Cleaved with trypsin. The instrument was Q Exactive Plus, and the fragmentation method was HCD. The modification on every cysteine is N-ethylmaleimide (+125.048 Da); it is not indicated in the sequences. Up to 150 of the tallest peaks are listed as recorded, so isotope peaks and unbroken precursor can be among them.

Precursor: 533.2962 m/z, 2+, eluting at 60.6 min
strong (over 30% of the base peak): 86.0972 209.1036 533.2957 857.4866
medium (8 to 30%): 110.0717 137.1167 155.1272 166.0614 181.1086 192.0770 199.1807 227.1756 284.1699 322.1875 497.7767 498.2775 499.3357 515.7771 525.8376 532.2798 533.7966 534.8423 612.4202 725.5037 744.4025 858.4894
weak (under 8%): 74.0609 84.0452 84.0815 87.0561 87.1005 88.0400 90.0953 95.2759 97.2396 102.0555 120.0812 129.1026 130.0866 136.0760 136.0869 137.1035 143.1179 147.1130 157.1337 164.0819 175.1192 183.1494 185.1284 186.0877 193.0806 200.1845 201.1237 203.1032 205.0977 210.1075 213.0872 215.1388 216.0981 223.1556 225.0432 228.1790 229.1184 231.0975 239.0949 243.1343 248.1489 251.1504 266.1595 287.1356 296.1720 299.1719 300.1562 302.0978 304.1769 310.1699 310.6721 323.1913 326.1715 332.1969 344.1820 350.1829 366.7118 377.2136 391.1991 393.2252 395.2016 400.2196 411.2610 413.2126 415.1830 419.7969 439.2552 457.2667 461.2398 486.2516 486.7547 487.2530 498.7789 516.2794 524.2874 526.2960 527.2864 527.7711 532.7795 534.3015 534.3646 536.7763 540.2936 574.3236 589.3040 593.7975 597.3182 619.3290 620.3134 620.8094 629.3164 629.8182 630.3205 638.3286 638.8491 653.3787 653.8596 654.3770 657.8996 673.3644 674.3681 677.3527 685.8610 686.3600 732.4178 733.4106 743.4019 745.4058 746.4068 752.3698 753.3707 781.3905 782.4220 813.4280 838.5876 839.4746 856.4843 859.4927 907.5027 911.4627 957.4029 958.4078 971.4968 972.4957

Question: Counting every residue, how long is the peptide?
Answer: Peptide length = 9 residues.

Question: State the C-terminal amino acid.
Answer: Residue: lysine (K).

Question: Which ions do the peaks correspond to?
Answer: imm E-H2O 84.05, imm L/I 86.10, imm L/I M+1 87.10, imm E 102.06, imm H 110.07, imm F 120.08, y1-H2O 137.12, y1 155.13, internal LA-CO 157.13, a2 181.11, internal LA 185.13, b2 209.10, b2 M+1 210.11, internal LE-CO 215.14, internal HL-CO 223.16, internal LE 243.13, internal HL 251.15, y2-H2O 266.16, y2 284.17, b3-H2O 304.18, b3 322.19, b3 M+1 323.19, internal LAF 332.20, b4 393.23, y3-H2O 395.20, y3 413.21, internal AFLE 461.24, y8 2+ 497.78, y8 2+ M+1 498.28, y8 2+ M+2 498.78, parent-H2O 2+ 524.29, y4 526.30, parent 2+ 533.30, parent 2+ M+1 533.80, parent 2+ M+2 534.30, b5 540.29, b6 653.38, b6 M+1 654.38, y5 673.36, y5 M+1 674.37, y6 744.40, y6 M+1 745.41, y6 M+2 746.41, b7 782.42, y7-H2O 839.47, y7 857.49, y7 M+1 858.49, y7 M+2 859.49, b8 911.46

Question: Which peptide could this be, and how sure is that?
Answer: {"AHLAFLEEK[Label:13C(6)15N(2)]": "high, 99%"}

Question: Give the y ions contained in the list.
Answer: y1, y2, y3, y4, y5, y6, y7 and y8.

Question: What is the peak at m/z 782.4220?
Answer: The peak at m/z 782.4220 is b7: the first 7 residues (AHLAFLE), charge 1+.

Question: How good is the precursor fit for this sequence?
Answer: The m/z calculates to 533.2946, so the error is +3.0 ppm.